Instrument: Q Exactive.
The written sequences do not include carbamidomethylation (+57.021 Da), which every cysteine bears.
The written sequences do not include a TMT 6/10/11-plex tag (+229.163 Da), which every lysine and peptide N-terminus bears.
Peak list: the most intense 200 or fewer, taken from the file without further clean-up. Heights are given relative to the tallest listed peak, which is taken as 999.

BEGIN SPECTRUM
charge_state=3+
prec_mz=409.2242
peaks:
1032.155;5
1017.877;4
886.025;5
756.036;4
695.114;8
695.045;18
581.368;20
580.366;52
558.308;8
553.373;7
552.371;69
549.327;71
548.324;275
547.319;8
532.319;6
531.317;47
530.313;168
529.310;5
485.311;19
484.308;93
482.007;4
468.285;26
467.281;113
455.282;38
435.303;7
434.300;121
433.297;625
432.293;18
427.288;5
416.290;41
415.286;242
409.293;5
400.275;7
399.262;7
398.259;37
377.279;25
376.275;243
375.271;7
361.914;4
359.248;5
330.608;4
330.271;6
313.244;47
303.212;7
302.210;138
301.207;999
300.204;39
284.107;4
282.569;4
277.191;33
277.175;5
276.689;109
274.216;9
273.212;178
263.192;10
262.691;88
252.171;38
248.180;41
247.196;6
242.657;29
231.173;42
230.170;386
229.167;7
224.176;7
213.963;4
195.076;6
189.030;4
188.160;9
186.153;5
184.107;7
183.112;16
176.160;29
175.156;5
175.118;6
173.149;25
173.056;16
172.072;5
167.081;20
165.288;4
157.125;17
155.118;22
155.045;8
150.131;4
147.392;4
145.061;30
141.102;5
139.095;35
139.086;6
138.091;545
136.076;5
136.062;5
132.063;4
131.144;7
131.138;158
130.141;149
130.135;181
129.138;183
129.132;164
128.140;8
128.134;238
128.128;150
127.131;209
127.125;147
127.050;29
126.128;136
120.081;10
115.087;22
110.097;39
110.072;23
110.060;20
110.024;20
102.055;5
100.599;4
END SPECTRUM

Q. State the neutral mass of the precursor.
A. 1224.651 Da. Working: subtract the proton mass 1.00728 from the m/z, then multiply by 3.

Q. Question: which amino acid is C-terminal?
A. Lysine, i.e. K.

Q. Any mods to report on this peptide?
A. Yes. Modification entry: phosphorylation on S3.

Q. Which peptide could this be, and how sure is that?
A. APS(+79.97)IDGK
Confidence in the match: 99%

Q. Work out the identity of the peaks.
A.
* 301.207 = b1
* 433.297 = y2
* 230.170 = whole tag
* 548.324 = y3
* 376.275 = y1
* 415.286 = y2-18
* 128.134 = reporter ion
* 127.131 = reporter ion
* 129.138 = reporter ion
* 130.135 = reporter ion
* 273.212 = a1
* 530.313 = y3-18
* 129.132 = reporter ion
* 131.138 = reporter ion
* 128.128 = reporter ion
* 130.141 = reporter ion
* 127.125 = reporter ion
* 302.210 = b1+i
* 126.128 = reporter ion
* 434.300 = y2+i
* 467.281 = b3-98
* 549.327 = y3+i
* 580.366 = b4-98
* 531.317 = y3-18+i
* 231.173 = whole tag+i
* 416.290 = y2-18+i
* 398.259 = b2
* 145.061 = DG-28 internal
* 468.285 = b3-98+i
* 377.279 = y1+i
* 581.368 = b4-98+i
* 173.056 = DG internal
* 274.216 = a1+i
* 128.140 = reporter ion
* 435.303 = y2+2i
* 131.144 = reporter ion
* 303.212 = b1+2i
* 399.262 = b2+i
* 532.319 = y3-18+2i
* 359.248 = y1-17